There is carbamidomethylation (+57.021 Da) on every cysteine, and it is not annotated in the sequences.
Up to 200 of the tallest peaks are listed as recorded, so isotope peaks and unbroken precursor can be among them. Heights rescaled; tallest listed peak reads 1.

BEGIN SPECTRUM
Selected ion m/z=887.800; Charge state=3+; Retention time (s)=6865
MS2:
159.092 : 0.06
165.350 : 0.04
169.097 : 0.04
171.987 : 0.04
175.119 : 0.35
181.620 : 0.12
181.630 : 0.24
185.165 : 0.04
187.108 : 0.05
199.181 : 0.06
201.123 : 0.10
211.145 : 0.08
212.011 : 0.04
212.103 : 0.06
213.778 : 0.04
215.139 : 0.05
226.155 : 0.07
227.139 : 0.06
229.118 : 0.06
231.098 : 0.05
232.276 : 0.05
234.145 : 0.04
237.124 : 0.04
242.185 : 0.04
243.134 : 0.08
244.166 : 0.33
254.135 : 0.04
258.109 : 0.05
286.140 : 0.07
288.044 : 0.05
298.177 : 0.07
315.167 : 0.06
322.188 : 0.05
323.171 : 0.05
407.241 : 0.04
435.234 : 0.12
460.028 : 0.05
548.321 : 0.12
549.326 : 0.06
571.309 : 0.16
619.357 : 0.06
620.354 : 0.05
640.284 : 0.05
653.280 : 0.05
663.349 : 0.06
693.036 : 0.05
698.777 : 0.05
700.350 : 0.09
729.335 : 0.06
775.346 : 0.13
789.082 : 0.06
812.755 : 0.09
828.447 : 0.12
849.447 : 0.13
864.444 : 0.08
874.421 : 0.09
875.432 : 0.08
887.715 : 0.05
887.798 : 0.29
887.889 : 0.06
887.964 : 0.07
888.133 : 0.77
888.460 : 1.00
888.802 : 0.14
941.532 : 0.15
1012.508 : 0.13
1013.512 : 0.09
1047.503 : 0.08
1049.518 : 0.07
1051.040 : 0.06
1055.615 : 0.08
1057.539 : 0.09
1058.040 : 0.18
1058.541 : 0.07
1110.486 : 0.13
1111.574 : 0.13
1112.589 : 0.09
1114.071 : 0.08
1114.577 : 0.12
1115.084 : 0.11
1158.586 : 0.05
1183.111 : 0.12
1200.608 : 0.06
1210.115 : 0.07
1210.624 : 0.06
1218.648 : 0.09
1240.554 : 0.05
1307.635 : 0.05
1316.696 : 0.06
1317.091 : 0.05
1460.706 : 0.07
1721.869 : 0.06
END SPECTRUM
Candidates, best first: {"(+42.01)-AIAHLATEYVFSDFLLKEPTEPK": "99%"}
Mods: acetylation on the N-terminus | Elemental formula: C125H189N27O37 | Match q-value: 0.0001 | Residues whose order the peaks leave open: A1-I2, T7-E8, F11-D13, F14-L15, P19-T20, P22-K23
Peak identities: 888.46 is precursor+++ 2nd isotope; 888.13 is precursor+++ isotope; 244.17 is y2; 887.80 is precursor+++; 1058.04 is y18++ isotope; 571.31 is y5; 941.53 is y8; 888.80 is precursor+++ 3rd isotope; 1111.57 is b10; 1012.51 is b9; 849.45 is b8; 548.32 is b5; 828.45 is y7; 1114.58 is y19++ isotope; 435.23 is b4; 1115.08 is y19++ 2nd isotope; 1013.51 is b9 isotope; 1057.54 is y18++; 700.35 is y6; 1114.07 is y19++; 1460.71 is b13; 1058.54 is y18++ 2nd isotope; 226.16 is y2-H2O; 298.18 is b3; 1200.61 is b21-H2O++; 229.12 is y4-NH3++; 619.36 is b6; 227.14 is b2; 549.33 is b5 isotope; 322.19 is internal-IAH; 187.11 is y3++; 407.24 is a4

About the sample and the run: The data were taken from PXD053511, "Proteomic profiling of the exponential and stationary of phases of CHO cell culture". Sample from Cricetulus griseus. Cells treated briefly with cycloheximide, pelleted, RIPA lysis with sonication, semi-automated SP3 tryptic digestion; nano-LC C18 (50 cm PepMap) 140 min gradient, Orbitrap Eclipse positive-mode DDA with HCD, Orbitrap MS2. The proteins were cleaved with trypsin. Tandem mass spectra were obtained on Orbitrap Eclipse by means of HCD fragmentation.